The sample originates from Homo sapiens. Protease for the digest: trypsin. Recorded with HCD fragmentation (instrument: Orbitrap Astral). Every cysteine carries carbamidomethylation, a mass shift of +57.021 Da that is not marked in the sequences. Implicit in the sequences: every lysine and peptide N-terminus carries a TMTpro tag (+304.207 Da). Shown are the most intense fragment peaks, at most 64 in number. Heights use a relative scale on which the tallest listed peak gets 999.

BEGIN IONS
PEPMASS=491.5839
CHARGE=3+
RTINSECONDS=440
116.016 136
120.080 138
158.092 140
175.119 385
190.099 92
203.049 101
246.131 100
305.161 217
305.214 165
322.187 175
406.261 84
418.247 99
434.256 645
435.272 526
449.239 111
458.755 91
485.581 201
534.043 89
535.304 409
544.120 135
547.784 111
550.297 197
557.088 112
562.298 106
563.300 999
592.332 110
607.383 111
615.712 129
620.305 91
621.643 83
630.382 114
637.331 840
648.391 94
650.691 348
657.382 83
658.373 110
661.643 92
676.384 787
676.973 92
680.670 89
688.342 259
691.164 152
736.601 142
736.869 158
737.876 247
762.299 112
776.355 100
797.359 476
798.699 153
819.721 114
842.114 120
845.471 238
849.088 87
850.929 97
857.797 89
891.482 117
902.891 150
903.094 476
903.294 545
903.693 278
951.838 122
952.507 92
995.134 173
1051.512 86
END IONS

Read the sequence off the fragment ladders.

With a charge of 3+, the precursor at m/z 491.5839 amounts to 1471.730 Da as a neutral molecule.

y series, read from the C-terminus, beginning at water plus a proton (19.018):
y1 175.119: +156.101 = R
y2 322.187: +147.068 = F
y3 435.272: +113.085 = L/I
y4 550.297: +115.025 = D
y5 637.331: +87.034 = S
y6 797.359: +160.028 = C(+57.02)
Beyond the last y ion, up to the whole peptide (MH+): 675.38 = an open gap

b ions read from the N-terminal end; the starting point is a proton (1.007):
b1 434.256: +433.249 = E with the terminal +304.21
b2 563.300: +129.044 = E
b3 676.384: +113.084 = L/I

Matched to EELCSDLFR, 1471.730 Da calc. The masses do not tell L from I, so that choice is not read from the ladders.

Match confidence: near certain, 99%
Peak identities: 563.30 [b2+], 637.33 [y5+], 676.38 [b3+], 434.26 [b1+], 435.27 [y3+], 797.36 [y6+], 535.30 [a2+], 175.12 [y1+], 305.16 [y2-NH3+], 485.58 [precursor-H2O+++], 550.30 [y4+], 322.19 [y2+], 305.21 [whole tag], 736.87 [precursor++], 158.09 [y1-NH3+], 120.08 [Imm-F], 658.37 [b3-H2O+], 418.25 [y3-NH3+], 648.39 [a3+], 620.31 [y5-NH3+], 406.26 [a1+]